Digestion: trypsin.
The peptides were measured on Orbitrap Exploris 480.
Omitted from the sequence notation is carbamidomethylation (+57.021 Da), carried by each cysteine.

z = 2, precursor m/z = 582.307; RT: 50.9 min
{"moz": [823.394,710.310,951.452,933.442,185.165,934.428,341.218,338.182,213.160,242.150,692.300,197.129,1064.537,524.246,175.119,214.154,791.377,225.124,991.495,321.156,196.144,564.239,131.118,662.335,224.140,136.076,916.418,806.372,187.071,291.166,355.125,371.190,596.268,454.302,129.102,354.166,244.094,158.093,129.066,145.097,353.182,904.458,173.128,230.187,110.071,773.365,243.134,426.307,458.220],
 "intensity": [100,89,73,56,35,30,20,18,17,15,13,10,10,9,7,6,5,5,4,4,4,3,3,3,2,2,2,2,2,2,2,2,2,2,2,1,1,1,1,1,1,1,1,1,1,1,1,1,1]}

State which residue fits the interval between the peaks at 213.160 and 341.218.
For a gap of 128.058, the match is glutamine (Q), with residue mass 128.059.

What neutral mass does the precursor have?
By the relation M = (m/z − 1.00728) × 2, M is 1162.599 Da.

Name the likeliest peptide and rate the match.
VLQIEGGEYR (prob. 99%)

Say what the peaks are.
immonium Y 136.076 | y1-NH3 158.093 | y1 175.119 | a2 185.165 | internal EG 187.071 | b2 213.160 | internal LQ-CO 214.154 | internal IE-H2O 225.124 | internal LQ 242.150 | internal IE 243.134 | internal EGG 244.094 | y2-NH3 321.156 | y2 338.182 | b3 341.218 | internal QIE-H2O 353.182 | internal QIE 371.190 | a4 426.307 | b4 454.302 | y4 524.246 | y5-NH3 564.239 | y6-H2O 692.300 | y6 710.310 | y7-NH3 806.372 | y7 823.394 | y8-H2O 933.442 | y8-NH3 934.428 | y8 951.452 | y9 1064.537

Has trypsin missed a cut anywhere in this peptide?
No, none.

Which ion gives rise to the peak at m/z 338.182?
The m/z 338.182 peak is y2, meaning the last 2 residues (YR), charge 1+.